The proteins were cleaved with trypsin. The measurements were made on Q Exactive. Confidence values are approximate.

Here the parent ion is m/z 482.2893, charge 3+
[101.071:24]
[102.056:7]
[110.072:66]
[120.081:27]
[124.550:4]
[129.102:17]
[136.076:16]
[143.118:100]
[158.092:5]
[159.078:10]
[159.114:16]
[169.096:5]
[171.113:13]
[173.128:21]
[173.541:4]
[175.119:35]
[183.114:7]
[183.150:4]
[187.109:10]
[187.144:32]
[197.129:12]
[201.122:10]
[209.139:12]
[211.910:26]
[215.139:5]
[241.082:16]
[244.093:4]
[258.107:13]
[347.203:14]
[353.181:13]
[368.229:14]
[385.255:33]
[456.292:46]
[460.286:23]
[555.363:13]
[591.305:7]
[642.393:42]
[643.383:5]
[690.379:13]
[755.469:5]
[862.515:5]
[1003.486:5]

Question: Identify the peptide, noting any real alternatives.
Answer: KFDISVLSVAPLR - very strong, 99%

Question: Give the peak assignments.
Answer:
120.081  imm F
158.092  y1-NH3
175.119  y1
368.229  y3-NH3
385.255  y3
456.292  y4
555.363  y5
591.305  b5
642.393  y6
690.379  b6
755.469  y7